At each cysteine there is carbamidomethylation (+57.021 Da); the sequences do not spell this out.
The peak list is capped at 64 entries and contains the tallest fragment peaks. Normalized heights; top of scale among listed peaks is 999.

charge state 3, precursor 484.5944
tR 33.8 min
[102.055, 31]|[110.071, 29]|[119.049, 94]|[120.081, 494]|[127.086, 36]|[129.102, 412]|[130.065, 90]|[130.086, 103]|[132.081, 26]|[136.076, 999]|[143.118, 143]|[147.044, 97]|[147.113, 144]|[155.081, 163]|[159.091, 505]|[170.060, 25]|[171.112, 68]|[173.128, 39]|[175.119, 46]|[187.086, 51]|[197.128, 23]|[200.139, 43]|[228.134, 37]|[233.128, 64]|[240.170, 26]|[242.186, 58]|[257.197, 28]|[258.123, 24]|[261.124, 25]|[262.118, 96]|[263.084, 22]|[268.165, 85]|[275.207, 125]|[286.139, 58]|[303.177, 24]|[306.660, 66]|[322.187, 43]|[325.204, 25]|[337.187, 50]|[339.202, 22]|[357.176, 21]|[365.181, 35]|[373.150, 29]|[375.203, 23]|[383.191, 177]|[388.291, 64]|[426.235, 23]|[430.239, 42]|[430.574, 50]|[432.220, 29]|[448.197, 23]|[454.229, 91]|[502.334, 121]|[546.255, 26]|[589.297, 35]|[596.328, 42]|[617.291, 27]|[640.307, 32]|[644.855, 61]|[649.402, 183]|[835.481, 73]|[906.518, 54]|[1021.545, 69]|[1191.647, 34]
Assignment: YPGLDAWFNLKK
Match probability: 99%
Modified residues: none
Formula: C71H102N16O17
Theoretical neutral mass: 1450.7609 Da
Error: +0.3 ppm
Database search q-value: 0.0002
Protein: Enolase (eno, A3DBQ5)
Residues: 421-432
Neutral mass: 1450.761 Da
Peak assignments:
[102.055, 31] = ?|[110.071, 29] = ?|[119.049, 94] = ?|[120.081, 494] = immonium F|[127.086, 36] = int(PG-CO)|[129.102, 412] = y1-H2O|[130.065, 90] = ?|[130.086, 103] = y1-NH3|[132.081, 26] = ?|[136.076, 999] = immonium Y|[143.118, 143] = int(GL-CO)|[147.044, 97] = ?|[147.113, 144] = y1|[155.081, 163] = int(PG)|[159.091, 505] = immonium W|[170.060, 25] = ?|[171.112, 68] = int(GL)|[173.128, 39] = ?|[175.119, 46] = ?|[187.086, 51] = ?|[197.128, 23] = ?|[200.139, 43] = int(NL-CO)|[228.134, 37] = int(NL)|[233.128, 64] = a2|[240.170, 26] = ?|[242.186, 58] = int(LK)|[257.197, 28] = y2-H2O|[258.123, 24] = int(AW)|[261.124, 25] = b2|[262.118, 96] = int(FN)|[263.084, 22] = ?|[268.165, 85] = int(PGL)|[275.207, 125] = y2|[286.139, 58] = int(GLD)|[303.177, 24] = ?|[306.660, 66] = ?|[322.187, 43] = ?|[325.204, 25] = y5 2+|[337.187, 50] = ?|[339.202, 22] = ?|[357.176, 21] = int(GLDA)|[365.181, 35] = ?|[373.150, 29] = int(DAW)|[375.203, 23] = int(FNL)|[383.191, 177] = int(PGLD)|[388.291, 64] = y3|[426.235, 23] = ?|[430.239, 42] = y11 3+|[430.574, 50] = y11 3+ isotope|[432.220, 29] = ?|[448.197, 23] = int(WFN)|[454.229, 91] = int(PGLDA)|[502.334, 121] = y4|[546.255, 26] = b5|[589.297, 35] = a6|[596.328, 42] = y10 2+|[617.291, 27] = b6|[640.307, 32] = int(PGLDAW)|[644.855, 61] = y11 2+|[649.402, 183] = y5|[835.481, 73] = y6|[906.518, 54] = y7|[1021.545, 69] = y8|[1191.647, 34] = y10

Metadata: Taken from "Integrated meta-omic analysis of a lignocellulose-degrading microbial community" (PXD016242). Recorded for this sample: organism: SEM1b microbial consortium (Ruminiclostridium thermocellum, Coprothermobacter proteolyticus, Methanothermobacter thermautotrophicus and others); material: cells from culture; medium: spruce cellulose medium; time: 13 h. The peptides result from digestion with trypsin. Instrument: Q Exactive (fragmentation by HCD).